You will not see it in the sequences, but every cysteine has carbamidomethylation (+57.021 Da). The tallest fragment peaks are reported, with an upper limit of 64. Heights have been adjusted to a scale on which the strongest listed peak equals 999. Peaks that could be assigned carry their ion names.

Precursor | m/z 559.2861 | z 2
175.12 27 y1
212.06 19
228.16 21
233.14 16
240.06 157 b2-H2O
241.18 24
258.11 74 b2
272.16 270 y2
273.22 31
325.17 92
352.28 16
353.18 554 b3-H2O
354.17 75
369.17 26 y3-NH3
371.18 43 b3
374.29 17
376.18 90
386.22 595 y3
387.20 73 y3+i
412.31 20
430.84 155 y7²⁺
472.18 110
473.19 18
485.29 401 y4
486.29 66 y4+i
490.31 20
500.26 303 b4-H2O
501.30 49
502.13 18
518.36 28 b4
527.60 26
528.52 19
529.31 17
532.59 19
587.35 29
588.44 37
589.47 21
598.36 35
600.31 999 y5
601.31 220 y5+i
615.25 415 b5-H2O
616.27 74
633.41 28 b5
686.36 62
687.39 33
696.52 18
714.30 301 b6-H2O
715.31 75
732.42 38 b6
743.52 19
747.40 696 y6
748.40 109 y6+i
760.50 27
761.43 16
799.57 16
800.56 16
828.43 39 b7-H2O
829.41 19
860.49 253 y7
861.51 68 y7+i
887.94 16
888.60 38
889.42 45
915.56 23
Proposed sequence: EQLFDVNPR (confident)
Modifications: none | Molecular formula: C49H76N14O16 | Calculated monoisotopic mass: 1116.5564 Da | Mass error: +1.1 ppm | Matched intensity: 82% | Neutral mass: 1116.558 Da

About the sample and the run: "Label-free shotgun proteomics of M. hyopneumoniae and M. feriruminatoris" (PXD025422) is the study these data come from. The study's record names Mesomycoplasma hyopneumoniae 232 and Mycoplasma feriruminatoris. Proteins were cut into peptides with trypsin. The measurements used LTQ Orbitrap Velos as the mass spectrometer and CID for fragmentation. Fragment m/z values are accurate only to about 0.5.